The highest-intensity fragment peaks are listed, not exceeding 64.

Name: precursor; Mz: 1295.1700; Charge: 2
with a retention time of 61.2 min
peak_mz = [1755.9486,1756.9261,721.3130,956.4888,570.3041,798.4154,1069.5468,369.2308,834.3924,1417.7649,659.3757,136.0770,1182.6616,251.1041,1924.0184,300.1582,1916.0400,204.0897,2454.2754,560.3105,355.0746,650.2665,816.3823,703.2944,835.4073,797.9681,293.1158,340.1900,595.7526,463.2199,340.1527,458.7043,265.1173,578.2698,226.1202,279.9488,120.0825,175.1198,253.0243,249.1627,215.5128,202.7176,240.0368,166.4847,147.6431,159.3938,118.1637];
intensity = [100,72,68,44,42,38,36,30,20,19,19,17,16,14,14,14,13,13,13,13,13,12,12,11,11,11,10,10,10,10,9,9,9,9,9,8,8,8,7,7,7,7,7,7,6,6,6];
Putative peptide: ALDYEELPELSFILSALDGGSPPR (good)
Modifications: none | Monoisotopic mass: 2588.3010 Da | Mass error: +9.4 ppm | Cleavages seen: 10 of 23 | Protein match: Protocadherin beta-11 (PCDHB11, Q9Y5F2) | Location: 199-222 | Species: Homo sapiens | Order taken from the database: A1-D3, P8-F12, S15-A16, L17-D18, G19-S21
Interpreted peaks: 120.0825 -> F immonium, 136.0770 -> Y immonium, 175.1198 -> y1, 293.1158 -> YE internal, 300.1582 -> b3, 340.1900 -> ELP internal, 369.2308 -> y3, 463.2199 -> b4, 570.3041 -> y6, 703.2944 -> b6-H2O, 721.3130 -> b6, 798.4154 -> y8, 816.3823 -> b7-H2O, 834.3924 -> b7, 956.4888 -> y10, 1182.6616 -> y12, 1755.9486 -> y17

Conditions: The sample analysed here came from Homo sapiens. Proteins were digested with trypsin. Fragmentation used: HCD.